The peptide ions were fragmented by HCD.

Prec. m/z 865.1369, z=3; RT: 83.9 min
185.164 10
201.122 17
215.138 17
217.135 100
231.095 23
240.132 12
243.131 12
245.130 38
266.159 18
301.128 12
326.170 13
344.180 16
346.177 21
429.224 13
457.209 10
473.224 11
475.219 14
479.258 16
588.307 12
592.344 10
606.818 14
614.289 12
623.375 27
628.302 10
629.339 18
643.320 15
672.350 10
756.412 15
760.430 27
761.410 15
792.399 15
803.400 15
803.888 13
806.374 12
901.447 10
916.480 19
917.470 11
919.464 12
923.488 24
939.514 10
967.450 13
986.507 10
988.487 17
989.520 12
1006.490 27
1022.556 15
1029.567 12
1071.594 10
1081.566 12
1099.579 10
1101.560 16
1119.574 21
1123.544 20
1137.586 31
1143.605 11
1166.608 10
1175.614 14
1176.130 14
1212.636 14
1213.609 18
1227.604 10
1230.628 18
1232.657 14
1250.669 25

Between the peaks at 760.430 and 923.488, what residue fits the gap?
Subtraction gives 163.058, which matches the residue mass of tyrosine (Y) (163.063).

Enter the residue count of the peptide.
Number of residues: 22.

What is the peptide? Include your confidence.
MLTELEKALNSIIDVYHKYSLI (confidence 0.99)

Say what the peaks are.
y5 623.375, y6 760.430, y7 923.488, y8 1022.556, y9 1137.586, y10 1250.669, b2 245.130, b3 346.177, b4 475.219, b5 588.307, b8 916.480, b9 1029.567, b10 1143.605, b11 1230.628, b12 2+ 672.350, b16 2+ 917.470, y9-H2O 1119.574, y10-H2O 1232.657, b4-H2O 457.209, b11-H2O 1212.636, b11-NH3 1213.609, b11-H2O 2+ 606.818, b20-NH3 2+ 1166.608, a2 217.135, int(SI) 201.122, int(LT) 215.138, int(TE) 231.095, int(EL) 243.131, int(HK) 266.159, int(YH) 301.128, int(LTE-H2O) 326.170, int(LTE) 344.180, int(YHK) 429.224, int(TELE) 473.224

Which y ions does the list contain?
y5, y6, y7, y8, y9 and y10.

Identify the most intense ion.
m/z 217.135 represents a2, namely the first 2 residues (ML), charge 1+, minus CO.

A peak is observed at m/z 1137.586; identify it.
The identity of the m/z 1137.586 peak is y9: the last 9 residues (DVYHKYSLI), charge 1+.